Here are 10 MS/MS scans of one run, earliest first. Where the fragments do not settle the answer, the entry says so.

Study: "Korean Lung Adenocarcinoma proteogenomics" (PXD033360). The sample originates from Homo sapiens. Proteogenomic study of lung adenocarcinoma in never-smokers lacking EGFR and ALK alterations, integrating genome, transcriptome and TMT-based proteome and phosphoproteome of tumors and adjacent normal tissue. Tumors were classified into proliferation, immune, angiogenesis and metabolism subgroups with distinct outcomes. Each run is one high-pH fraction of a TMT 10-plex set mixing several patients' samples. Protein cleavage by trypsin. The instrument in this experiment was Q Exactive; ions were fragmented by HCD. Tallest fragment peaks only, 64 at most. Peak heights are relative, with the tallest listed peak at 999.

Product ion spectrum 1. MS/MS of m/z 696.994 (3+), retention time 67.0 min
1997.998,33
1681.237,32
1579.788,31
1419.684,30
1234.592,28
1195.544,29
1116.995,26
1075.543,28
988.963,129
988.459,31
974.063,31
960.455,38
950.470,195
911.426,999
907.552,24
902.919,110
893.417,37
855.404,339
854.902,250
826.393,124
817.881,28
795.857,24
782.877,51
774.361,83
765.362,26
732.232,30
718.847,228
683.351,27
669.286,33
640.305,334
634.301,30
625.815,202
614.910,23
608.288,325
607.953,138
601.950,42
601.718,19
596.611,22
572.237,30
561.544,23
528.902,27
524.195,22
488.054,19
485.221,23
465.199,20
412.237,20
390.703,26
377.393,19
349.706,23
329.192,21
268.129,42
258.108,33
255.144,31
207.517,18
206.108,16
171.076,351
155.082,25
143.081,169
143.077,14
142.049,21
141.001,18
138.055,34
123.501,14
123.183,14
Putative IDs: unassigned
Measured neutral mass: 2087.960 Da

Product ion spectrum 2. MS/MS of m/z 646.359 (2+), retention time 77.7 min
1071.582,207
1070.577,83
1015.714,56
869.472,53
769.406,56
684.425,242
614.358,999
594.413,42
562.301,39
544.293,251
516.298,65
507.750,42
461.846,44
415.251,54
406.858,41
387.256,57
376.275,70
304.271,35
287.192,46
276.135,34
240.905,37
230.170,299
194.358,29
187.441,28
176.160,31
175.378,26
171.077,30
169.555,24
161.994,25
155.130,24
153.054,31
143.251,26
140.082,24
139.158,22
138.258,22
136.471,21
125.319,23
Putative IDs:
1) [TMT6plex]-GQEPQM[Oxidation]K[TMT6plex] [0.75]
Measured neutral mass: 1290.703 Da
Fragment ions:
  376.28 y1
  287.19 b1
  415.25 b2
  544.29 b3
  769.41 b5
  684.43 y4-CH4SO
  387.26 a2
  516.30 a3
  614.36 prec-CH4SO++
  230.17 intact tag

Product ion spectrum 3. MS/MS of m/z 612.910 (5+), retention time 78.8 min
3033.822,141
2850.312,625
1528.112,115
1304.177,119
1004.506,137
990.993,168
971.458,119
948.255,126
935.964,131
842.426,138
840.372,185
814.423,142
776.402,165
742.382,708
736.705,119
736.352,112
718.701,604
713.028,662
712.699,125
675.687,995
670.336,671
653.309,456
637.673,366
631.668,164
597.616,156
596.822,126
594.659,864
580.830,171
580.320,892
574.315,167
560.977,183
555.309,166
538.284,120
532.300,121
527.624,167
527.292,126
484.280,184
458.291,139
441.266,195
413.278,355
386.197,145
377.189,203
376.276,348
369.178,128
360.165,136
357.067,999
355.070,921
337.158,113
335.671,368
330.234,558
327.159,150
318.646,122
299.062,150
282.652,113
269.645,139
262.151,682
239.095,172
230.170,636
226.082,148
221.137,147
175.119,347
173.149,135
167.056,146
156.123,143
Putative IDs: no reliable match
Measured neutral mass: 3059.514 Da

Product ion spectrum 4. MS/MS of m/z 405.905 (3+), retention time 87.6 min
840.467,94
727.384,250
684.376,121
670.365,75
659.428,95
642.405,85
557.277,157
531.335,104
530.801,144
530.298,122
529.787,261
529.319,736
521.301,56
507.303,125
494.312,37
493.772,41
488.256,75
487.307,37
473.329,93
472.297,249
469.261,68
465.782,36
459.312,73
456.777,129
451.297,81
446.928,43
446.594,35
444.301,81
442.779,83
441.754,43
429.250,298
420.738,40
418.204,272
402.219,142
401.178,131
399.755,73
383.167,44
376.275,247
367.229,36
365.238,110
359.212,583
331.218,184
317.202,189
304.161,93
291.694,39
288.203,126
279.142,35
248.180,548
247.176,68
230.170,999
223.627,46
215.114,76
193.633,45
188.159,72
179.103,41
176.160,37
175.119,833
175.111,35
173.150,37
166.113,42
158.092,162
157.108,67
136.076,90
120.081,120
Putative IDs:
1) [TMT6plex]-ELGLRNER [0.98]
PTMs: a TMT 6/10/11-plex tag on the N-terminus
Formula: C48[13C]4H91N16[15N]O16
Theoretical neutral mass: 1214.6934 Da
Measured neutral mass: 1214.693 Da
Fragment ions:
  175.12 y1
  304.16 y2
  418.20 y3
  429.25 y7++
  359.21 b1
  472.30 b2
  529.32 b3
  642.41 b4
  399.76 b5++
  456.78 b6++
  521.30 b7++
  157.11 y1-H2O
  158.09 y1-NH3
  401.18 y3-NH3
  557.28 y4-NH3
  279.14 y4-NH3++
  670.37 y5-NH3
  727.38 y6-NH3
  840.47 y7-NH3
  420.74 y7-NH3++
  331.22 a1
  444.30 a2
  230.17 intact tag

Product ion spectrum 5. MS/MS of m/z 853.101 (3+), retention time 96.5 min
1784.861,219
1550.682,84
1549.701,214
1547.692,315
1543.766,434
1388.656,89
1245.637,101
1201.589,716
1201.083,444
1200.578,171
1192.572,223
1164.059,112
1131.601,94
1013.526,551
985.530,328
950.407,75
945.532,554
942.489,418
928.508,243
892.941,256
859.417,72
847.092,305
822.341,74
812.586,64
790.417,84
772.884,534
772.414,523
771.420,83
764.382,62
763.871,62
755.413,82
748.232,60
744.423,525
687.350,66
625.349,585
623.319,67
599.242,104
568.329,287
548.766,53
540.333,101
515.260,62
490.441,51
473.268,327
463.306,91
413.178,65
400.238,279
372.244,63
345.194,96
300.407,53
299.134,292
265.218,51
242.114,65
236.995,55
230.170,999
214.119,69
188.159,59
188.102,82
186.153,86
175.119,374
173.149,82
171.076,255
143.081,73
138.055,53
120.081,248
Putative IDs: no reliable match
Measured neutral mass: 2556.281 Da

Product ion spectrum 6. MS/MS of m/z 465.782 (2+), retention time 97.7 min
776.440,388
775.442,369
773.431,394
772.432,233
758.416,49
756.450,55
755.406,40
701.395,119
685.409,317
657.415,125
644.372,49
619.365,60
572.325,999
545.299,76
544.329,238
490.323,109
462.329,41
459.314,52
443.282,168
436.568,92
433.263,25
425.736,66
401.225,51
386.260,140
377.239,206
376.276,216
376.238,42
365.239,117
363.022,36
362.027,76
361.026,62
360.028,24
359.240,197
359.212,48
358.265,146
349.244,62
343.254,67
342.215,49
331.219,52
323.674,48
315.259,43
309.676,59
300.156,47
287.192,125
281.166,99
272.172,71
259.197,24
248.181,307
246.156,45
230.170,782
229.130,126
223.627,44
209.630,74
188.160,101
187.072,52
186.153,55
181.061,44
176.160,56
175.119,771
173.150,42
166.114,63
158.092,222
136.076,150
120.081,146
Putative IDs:
1) [TMT6plex]-GVGELAR [0.80]
Measured neutral mass: 929.549 Da
Fragment ions:
  175.12 y1
  246.16 y2
  359.24 y3
  545.30 y5
  644.37 y6
  287.19 b1
  386.26 b2
  443.28 b3
  572.33 b4
  685.41 b5
  756.45 b6
  158.09 y1-NH3
  229.13 y2-NH3
  342.22 y3-NH3
  259.20 a1
  358.27 a2
  544.33 a4
  657.42 a5
  300.16 int GEL
  230.17 intact tag

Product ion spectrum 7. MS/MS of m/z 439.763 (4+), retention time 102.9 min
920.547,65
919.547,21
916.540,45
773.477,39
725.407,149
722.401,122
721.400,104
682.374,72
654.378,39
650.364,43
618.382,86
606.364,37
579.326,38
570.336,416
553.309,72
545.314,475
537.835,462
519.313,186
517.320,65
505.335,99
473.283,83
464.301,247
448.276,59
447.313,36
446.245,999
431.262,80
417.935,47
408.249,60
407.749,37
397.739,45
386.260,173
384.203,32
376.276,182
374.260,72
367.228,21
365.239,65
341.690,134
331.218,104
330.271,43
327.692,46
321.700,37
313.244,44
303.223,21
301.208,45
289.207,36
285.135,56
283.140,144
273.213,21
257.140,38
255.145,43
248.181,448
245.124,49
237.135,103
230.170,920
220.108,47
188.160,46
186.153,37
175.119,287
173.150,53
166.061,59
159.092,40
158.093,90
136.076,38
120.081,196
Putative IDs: no peptide assigned
Measured neutral mass: 1755.023 Da

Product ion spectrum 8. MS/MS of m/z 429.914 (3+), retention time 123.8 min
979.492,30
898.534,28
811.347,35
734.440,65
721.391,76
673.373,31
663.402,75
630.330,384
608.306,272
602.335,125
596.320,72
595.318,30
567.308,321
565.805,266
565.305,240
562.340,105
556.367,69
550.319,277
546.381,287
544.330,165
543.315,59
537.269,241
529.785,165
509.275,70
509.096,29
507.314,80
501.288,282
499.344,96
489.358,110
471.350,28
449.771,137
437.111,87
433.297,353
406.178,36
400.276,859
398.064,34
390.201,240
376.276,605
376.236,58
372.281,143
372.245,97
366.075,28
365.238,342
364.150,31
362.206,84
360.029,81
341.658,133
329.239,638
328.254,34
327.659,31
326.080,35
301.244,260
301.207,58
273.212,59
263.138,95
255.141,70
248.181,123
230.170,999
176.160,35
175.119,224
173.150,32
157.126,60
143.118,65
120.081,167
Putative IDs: unknown
Measured neutral mass: 1286.720 Da

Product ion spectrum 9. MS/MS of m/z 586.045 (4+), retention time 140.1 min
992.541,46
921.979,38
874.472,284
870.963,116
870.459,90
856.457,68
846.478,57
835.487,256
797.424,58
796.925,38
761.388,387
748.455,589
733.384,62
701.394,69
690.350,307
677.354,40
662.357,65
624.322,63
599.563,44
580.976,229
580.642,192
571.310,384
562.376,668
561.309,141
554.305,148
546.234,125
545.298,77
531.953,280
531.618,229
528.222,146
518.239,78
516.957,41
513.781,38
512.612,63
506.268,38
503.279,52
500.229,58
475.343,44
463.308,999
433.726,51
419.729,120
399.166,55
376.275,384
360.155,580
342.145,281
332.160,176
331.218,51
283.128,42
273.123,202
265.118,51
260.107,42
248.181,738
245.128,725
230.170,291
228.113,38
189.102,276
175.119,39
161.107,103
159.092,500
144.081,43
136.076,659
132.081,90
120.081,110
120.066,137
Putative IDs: none found
Measured neutral mass: 2340.151 Da

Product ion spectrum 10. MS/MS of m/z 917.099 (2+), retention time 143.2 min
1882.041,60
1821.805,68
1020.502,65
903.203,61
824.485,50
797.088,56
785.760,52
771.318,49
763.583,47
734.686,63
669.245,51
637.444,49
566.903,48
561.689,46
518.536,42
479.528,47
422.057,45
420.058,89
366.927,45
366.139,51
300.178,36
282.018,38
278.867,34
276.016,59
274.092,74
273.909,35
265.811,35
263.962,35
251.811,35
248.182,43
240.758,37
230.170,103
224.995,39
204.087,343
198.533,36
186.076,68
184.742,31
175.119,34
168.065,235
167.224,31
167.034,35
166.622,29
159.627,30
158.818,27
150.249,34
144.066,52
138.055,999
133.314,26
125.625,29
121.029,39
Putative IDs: not identified
Measured neutral mass: 1832.183 Da